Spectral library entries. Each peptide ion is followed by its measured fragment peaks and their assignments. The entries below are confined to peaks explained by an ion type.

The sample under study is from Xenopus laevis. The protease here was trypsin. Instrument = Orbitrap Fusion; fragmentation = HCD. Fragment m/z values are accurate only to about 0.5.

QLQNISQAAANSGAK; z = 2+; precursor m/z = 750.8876
129.11 = 38.7 (y1-18)
147.10 = 19.1 (y1)
214.19 = 45.6 (a2)
224.07 = 17.5 (b2-18)
225.13 = 17.8 (b2-17)
242.16 = 29.4 (b2)
353.20 = 32.5 (b3-17)
362.22 = 22.8 (y4)
370.17 = 15.2 (b3)
466.20 = 15.6 (b4-18)
467.17 = 28.0 (b4-17)
476.21 = 28.2 (y5)
547.25 = 24.8 (y6)
580.33 = 29.3 (b5-17)
618.33 = 31.8 (y7)
621.46 = 18.3 (y13-18^2+)
687.35 = 42.3 (y14^2+)
689.34 = 38.0 (y8)
742.04 = 99.6 (parent-18^2+)
817.45 = 22.6 (y9)
904.37 = 100.0 (y10)
1017.49 = 23.6 (y11)
1018.60 = 16.7 (y11 iso1)
1131.54 = 26.2 (y12)
1132.50 = 22.6 (y12 iso1)
1242.61 = 18.5 (y13-17)
1243.57 = 17.2 (y13-17 iso1)
1259.58 = 18.1 (y13)
Estimated probability: 0.90

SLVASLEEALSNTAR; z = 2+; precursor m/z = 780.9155
173.13 = 100.0 (a2)
201.06 = 95.7 (b2)
300.10 = 46.3 (b3)
371.14 = 32.2 (b4)
548.24 = 52.5 (y5)
661.26 = 30.4 (y6)
700.24 = 29.4 (b7)
861.36 = 38.0 (y8)
990.49 = 78.8 (y9)
991.41 = 32.0 (y9 iso1)
1103.55 = 30.7 (y10)
1190.54 = 74.1 (y11)
1191.55 = 62.9 (y11 iso1)
1261.63 = 71.1 (y12)
1262.55 = 41.1 (y12 iso1)
Estimated probability: 0.99

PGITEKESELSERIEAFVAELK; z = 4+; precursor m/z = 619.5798
129.11 = 83.3 (y1-18)
147.10 = 43.2 (y1)
155.00 = 44.5 (b2)
240.06 = 29.2 (a3)
260.15 = 61.5 (y2)
268.08 = 20.3 (b3)
369.25 = 20.8 (b4)
460.23 = 30.6 (y4)
498.24 = 22.4 (b5)
615.40 = 40.6 (parent-18^4+)
689.33 = 22.8 (y6-17)
696.63 = 68.9 (y12^2+ or b19^3+)
736.73 = 33.4 (y19^3+)
753.03 = 49.6 (y13^2+)
774.70 = 50.0 (y20^3+)
793.80 = 100.0 (y21^3+)
817.20 = 48.2 (y14^2+)
861.14 = 76.5 (y15^2+)
885.58 = 32.7 (b16^2+)
925.57 = 65.3 (y16^2+)
959.06 = 47.6 (b17^2+)
989.82 = 23.2 (y17^2+)
1044.30 = 24.8 (b19^2+)
1054.45 = 22.0 (y18^2+)
Estimated probability: 0.99

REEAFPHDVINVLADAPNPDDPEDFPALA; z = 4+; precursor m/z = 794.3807
203.17 = 25.1 (y2)
371.12 = 24.2 (y4)
491.69 = 24.3 (b8^2+)
541.35 = 36.7 (b9^2+)
597.84 = 20.9 (b10^2+)
633.21 = 21.0 (y6 or b5)
654.87 = 100.0 (b11^2+)
696.29 = 14.2 (b19^3+)
704.56 = 86.0 (b12^2+)
761.00 = 36.3 (b13^2+)
796.52 = 32.7 (b14^2+)
854.14 = 69.2 (b15^2+)
889.59 = 51.2 (b16^2+)
982.41 = 11.5 (b8)
995.26 = 16.4 (b18^2+)
Estimated probability: 0.99

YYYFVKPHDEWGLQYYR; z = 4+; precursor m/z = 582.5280
136.03 = 100.0 (imm(Y))
175.14 = 23.5 (y1)
299.06 = 58.1 (a2)
327.16 = 36.1 (b2)
338.25 = 16.0 (y2)
490.17 = 10.8 (b3)
501.28 = 58.8 (y3)
502.21 = 22.3 (y3 iso1)
611.26 = 9.9 (y4-18)
629.28 = 44.7 (y4)
708.32 = 12.1 (a5)
722.20 = 13.6 (y16^3+)
793.65 = 33.2 (b12^2+)
799.38 = 8.4 (y6)
850.39 = 20.3 (b13^2+)
Estimated probability: 0.99